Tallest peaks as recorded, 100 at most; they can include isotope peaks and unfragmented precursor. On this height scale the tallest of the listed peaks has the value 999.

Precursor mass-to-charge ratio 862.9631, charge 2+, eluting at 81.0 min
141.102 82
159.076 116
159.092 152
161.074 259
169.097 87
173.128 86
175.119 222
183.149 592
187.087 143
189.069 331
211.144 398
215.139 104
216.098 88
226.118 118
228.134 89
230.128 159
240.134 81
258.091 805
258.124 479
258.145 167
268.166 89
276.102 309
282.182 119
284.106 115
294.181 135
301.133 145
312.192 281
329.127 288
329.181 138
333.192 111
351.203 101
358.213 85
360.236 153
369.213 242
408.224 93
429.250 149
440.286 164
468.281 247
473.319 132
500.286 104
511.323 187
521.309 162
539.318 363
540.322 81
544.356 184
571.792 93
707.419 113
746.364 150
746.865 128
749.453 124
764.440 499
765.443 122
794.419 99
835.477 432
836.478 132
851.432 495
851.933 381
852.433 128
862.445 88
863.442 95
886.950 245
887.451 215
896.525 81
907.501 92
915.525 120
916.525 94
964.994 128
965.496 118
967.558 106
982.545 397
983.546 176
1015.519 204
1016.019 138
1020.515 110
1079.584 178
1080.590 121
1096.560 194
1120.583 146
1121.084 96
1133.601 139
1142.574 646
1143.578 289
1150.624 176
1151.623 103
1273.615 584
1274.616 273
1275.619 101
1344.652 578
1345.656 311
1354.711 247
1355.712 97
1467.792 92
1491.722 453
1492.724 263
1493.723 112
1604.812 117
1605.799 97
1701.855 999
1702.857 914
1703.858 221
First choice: AWLGFATALNYAIWK
Match probability: 0.90
Next best: none
Elemental formula: C86H121N19O19
Monoisotopic mass: 1723.9086 Da
Precursor mass error: +1.8 ppm
Cleavages seen: 7 of 14
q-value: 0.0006
From protein: GH02075p (Tspo, Q9VPR1)
Protein positions: 148-162
Cleavage: one end was not made by the enzyme
Residues whose order the peaks leave open: A1-W2, G4-F5, T7-A8, N10-I13, W14-K15
Identified fragments:
ion	m/z
Imm-W	159.09
a2	230.13
b2	258.12
y2	333.19
y3-17	429.25
y4-17	500.29
y6	794.42
y7	907.50
y9	1079.58
y9 13C	1080.59
y10-17	1133.60
y10	1150.62
y10 13C	1151.62
y12	1354.71
y12 13C	1355.71
y13	1467.79

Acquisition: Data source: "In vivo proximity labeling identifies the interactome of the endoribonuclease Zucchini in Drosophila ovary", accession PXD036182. The sample was sourced from Drosophila melanogaster. Sample conditions: material: ovary; genotype: transgenic Zucchini-TurboID; treatment: bait: Zucchini-TurboID; extract: streptavidin-enriched biotinylated peptides. Digest: trypsin. Peptides were fragmented with HCD and the spectra were recorded on Orbitrap Eclipse.